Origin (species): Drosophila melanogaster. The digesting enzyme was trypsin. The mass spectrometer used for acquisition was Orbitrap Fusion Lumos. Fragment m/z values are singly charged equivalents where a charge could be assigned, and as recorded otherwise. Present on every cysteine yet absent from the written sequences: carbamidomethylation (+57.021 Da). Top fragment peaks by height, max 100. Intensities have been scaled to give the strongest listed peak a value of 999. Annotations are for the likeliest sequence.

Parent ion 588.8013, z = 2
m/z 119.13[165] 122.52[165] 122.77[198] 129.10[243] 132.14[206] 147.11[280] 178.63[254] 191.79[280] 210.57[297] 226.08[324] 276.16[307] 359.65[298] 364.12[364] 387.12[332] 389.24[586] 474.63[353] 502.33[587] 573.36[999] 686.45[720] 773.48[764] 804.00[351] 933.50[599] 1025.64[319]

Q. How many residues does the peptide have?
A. Peptide length = 10 residues.

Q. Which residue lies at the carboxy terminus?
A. K = lysine.

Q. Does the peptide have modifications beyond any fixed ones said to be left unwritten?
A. No, none.

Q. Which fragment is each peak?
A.
147.11 → y1 +K
276.16 → y2 +E
389.24 → y3 +L
502.33 → y4 +L
573.36 → y5 +A
686.45 → y6 +L
773.48 → y7 +S
933.50 → y8 +C
129.10 → y1-H2O
226.08 → b2-H2O

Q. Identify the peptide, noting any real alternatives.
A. ENCSLALLEK
Posterior probability: 99%

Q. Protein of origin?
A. Coatomer subunit gamma (gammaCOP, Q8I0G5), residues 560 to 569; the same sequence is also encoded elsewhere (other genes: 1).

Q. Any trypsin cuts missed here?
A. There are none.

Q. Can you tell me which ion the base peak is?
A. That peak, m/z 573.36, is y5: the last 5 residues (ALLEK), charge 1+.

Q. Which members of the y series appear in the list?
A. y1, y2, y3, y4, y5, y6, y7 and y8.